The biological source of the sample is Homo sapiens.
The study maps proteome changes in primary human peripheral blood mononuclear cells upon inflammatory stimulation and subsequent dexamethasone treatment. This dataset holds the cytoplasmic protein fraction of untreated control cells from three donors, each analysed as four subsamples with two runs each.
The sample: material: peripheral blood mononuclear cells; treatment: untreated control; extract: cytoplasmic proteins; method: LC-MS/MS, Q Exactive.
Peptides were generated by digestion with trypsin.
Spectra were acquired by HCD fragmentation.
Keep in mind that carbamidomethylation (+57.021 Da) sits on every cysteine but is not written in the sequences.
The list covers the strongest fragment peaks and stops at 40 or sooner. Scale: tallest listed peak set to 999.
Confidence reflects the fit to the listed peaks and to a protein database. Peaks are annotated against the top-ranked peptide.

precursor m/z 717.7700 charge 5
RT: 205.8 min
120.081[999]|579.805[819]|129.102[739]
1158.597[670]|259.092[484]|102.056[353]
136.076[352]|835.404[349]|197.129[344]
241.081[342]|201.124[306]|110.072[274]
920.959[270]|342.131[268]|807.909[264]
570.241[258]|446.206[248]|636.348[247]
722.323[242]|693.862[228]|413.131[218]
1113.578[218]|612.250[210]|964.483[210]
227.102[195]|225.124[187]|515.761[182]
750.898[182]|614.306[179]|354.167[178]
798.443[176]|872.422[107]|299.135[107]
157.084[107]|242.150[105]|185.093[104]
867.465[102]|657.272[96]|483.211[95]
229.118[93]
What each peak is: y(7) at 867.465 | y(10) +PGH at 1158.597 | y(10)++ at 579.805 | y(11)++ +I at 636.348 | y(12)++ +D at 693.862 | y(14)++ +DL at 807.909 | y(15)++ +E at 872.422 | y(16)++ +P at 920.959 | y(16)+++ at 614.306 | y(17)++ +S at 964.483 | b(2) +[Gln->pyro-Glu]-QL at 225.124 | b(3) +E at 354.167 | b(4) +E at 483.211 | b(5) +E at 612.250 | b(9) at 1113.578 | y(1)-H2O at 129.102 | a(2) at 197.129 | PS internal at 185.093 | DL-CO internal at 201.124 | PE internal at 227.102 | DL internal at 229.118 | EE-H2O internal at 241.081 | EE internal at 259.092 | PSN internal at 299.135 | PED internal at 342.131 | PSNF internal at 446.206 | PEDLD internal at 570.241 | Imm-E at 102.056 | Imm-H at 110.072 | Imm-F at 120.081 | Imm-Y at 136.076
Putative peptide: [Gln->pyro-Glu]-QLEEEFLKIPSNFVSPEDLDIPGHASKDRYK (0.90)
Chemical formula: C162H246N40O52
Calculated mass: 3583.7835 Da
Precursor mass error: +8.4 ppm
Matched intensity: 85%
Source protein: Tyrosine-protein phosphatase non-receptor type 7 (PTPN7, P35236)
Protein's organism: Homo sapiens
Observed mass: 3583.814 Da
Order not fixed by the main ion series: Q1-L2, F6-I9, P10-V14, D18-L19, P22-H24, A25-K31